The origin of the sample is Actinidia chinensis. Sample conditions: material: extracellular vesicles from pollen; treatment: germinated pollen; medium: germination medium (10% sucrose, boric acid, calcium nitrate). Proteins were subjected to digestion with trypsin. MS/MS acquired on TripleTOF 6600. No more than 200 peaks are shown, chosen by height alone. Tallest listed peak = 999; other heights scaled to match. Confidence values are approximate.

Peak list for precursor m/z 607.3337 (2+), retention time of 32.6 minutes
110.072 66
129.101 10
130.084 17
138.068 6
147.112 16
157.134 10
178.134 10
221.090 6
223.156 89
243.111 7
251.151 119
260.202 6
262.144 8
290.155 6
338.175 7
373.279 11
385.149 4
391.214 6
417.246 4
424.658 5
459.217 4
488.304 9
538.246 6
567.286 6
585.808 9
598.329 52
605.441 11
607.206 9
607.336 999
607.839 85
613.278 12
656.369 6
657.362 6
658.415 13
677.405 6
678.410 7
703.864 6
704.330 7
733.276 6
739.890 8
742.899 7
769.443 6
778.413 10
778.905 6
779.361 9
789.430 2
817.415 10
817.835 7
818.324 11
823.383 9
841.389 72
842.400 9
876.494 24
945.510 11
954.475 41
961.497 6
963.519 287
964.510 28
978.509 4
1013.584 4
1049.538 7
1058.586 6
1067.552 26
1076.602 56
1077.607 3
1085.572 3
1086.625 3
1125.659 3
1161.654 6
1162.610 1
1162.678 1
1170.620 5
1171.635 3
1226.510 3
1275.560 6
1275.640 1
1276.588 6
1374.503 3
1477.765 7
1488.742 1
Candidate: HLSSMGLDLLK [99%]
Modifications: none
Elemental formula: C53H92N14O16S
Precursor mass error: -0.7 ppm
Share of listed intensity explained: 86%
Bond coverage: 9 of 10
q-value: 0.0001
Peak assignments: 147.112 is y1, 260.202 is y2, 373.279 is y3, 488.304 is y4, 658.415 is y6, 876.494 is y8, 963.519 is y9, 1076.602 is y10, 251.151 is b2, 613.278 is b6, 841.389 is b8, 954.475 is b9, 1067.552 is b10, 129.101 is y1-H2O, 130.084 is y1-NH3, 945.510 is y9-H2O, 1058.586 is y10-H2O, 538.246 is b5-H2O, 823.383 is b8-H2O, 1049.538 is b10-H2O, 223.156 is a2, 598.329 is parent-H2O 2+, 607.336 is parent 2+, 110.072 is imm H, 607.839 is parent 2+ isotope, 1077.607 is y10 isotope